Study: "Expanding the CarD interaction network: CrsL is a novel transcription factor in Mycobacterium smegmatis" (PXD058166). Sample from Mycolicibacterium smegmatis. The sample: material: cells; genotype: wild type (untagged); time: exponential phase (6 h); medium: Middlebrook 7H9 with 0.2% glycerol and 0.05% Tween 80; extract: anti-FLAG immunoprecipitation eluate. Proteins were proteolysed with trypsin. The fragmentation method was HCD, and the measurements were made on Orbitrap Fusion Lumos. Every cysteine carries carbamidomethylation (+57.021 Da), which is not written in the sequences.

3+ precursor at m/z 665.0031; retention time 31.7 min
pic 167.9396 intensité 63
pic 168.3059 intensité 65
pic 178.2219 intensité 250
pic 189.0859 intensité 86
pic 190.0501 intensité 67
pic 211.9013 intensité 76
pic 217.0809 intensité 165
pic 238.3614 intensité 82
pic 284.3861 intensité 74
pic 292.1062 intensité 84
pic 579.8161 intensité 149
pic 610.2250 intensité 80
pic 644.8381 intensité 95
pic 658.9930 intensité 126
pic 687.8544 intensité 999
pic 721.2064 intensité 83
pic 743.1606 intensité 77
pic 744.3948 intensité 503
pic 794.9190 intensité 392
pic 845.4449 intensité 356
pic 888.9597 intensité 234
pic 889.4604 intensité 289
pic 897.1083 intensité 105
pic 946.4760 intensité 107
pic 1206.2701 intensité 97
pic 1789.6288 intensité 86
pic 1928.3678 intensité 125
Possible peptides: {"TDSTTLSESAINAARTQAR": "90%"}
PTMs: none
Mass error: +0.1 ppm
Share of listed intensity explained: 69%
Bonds covered: 7 of 18
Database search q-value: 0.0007
Protein: DNA topoisomerase 1 (topA, A0R5D9)
Species: Mycolicibacterium smegmatis
Observed mass: 1991.987 Da
Order taken from the database: S7-E8, S9-R19
Assignments:
579.8161 y11++
687.8544 y13++
744.3948 y14++
794.9190 y15++
845.4449 y16++
888.9597 y17++
946.4760 y18++
217.0809 b2
189.0859 a2
658.9930 prec-H2O+++
889.4604 y17++ iso1